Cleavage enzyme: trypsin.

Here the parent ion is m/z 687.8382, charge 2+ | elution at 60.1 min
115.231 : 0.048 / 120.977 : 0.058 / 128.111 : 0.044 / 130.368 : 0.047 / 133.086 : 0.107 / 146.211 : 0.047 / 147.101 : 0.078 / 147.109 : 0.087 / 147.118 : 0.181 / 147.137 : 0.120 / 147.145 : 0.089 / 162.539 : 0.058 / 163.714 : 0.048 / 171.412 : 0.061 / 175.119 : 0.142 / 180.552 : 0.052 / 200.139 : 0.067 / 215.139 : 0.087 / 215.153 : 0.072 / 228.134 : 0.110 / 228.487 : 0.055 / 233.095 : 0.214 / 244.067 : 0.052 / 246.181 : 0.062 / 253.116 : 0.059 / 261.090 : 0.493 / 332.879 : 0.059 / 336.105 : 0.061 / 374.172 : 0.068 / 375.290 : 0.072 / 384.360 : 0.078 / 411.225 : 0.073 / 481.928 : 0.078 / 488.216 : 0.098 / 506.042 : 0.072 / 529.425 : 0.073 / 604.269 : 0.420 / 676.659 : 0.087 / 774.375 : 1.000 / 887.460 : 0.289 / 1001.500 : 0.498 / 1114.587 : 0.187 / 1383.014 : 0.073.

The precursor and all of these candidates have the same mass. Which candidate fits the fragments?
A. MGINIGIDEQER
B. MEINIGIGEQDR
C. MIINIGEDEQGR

B - MEINIGIGEQDR.

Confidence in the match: near certain
Assigned peaks: 175.119 is y1, 200.139 is IN-CO internal, 228.134 is IN internal, 233.095 is a2, 261.090 is b2, 374.172 is b3, 488.216 is b4, 604.269 is y5, 774.375 is y7, 887.460 is y8, 1001.500 is y9, 1114.587 is y10